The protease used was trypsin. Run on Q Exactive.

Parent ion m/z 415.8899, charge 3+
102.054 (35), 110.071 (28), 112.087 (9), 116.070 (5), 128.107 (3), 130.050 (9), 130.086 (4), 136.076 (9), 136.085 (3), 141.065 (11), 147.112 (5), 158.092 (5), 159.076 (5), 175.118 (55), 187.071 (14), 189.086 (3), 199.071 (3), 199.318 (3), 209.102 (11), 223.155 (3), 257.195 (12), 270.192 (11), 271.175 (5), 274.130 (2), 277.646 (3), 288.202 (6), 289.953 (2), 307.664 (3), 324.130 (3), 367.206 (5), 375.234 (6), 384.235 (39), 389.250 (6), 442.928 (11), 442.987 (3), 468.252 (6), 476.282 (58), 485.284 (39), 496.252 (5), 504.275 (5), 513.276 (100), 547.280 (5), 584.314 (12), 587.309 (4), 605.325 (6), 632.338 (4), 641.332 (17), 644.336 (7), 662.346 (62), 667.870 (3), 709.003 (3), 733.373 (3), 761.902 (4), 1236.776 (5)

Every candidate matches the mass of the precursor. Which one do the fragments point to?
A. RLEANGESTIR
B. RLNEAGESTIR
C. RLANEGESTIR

B
b and y ions matched to peaks: 9 for A, 11 for B and 9 for C.

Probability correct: 99%
Peak assignments: imm(E) = 102.054; imm(R-NH3) = 112.087; y1-NH3 = 158.092; int. GE-CO = 159.076; y1 = 175.118; int. GE = 187.071; int. ST = 189.086; b2 = 270.192; y2-NH3 = 271.175; y2 = 288.202; b3-NH3 = 367.206; b3 = 384.235; y3 = 389.250; y4 = 476.282; a4 = 485.284; b4-NH3 = 496.252; b4 = 513.276; b5 = 584.314; y5-H2O = 587.309; y5 = 605.325; b6 = 641.332; y6-H2O = 644.336; y6 = 662.346